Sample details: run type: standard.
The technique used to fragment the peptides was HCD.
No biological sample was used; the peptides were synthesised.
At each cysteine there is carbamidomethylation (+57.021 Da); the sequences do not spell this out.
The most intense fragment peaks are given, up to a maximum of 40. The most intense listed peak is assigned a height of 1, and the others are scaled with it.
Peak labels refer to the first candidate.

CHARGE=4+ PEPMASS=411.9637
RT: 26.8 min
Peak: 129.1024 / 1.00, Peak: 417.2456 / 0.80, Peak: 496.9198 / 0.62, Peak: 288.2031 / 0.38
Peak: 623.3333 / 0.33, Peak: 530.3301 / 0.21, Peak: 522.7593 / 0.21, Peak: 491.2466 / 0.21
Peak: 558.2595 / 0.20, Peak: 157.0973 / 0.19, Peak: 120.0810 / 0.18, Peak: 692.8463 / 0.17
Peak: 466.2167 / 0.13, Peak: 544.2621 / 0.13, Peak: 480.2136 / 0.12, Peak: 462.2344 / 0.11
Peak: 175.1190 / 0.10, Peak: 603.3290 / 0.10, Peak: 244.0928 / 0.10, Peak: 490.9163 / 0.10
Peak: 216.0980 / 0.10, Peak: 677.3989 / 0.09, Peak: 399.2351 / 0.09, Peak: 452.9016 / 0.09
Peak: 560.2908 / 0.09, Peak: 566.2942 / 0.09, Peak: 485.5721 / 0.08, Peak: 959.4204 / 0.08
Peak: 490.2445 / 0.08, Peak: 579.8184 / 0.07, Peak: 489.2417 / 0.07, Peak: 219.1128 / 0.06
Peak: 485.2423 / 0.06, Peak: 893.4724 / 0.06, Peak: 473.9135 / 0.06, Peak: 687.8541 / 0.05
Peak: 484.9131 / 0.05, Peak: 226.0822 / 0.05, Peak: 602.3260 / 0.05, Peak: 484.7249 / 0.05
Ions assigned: 120.0810 -> Imm-F, 129.1024 -> a(2)+, 157.0973 -> b(2)+, 175.1190 -> y(1)+, 216.0980 -> int. NE-CO, 226.0822 -> int. NE-H2O, 244.0928 -> int. NE, 288.2031 -> y(2)+, 399.2351 -> y(3)-H2O+, 417.2456 -> y(3)+, 484.7249 -> b(9)++, 490.9163 -> b(13)+++, 496.9198 -> y(12)+++, 530.3301 -> y(4)+, 558.2595 -> b(10)++, 579.8184 -> y(9)++, 623.3333 -> y(10)++, 677.3989 -> y(5)+, 687.8541 -> y(11)++, 893.4724 -> y(7)+
Rank 1: GVNESHKSEFIELR
How sure: 99%
PTMs: none
Theoretical neutral mass: 1643.8267 Da
Matched intensity: 70%
Bond coverage: 10 of 13
Neutral mass: 1643.826 Da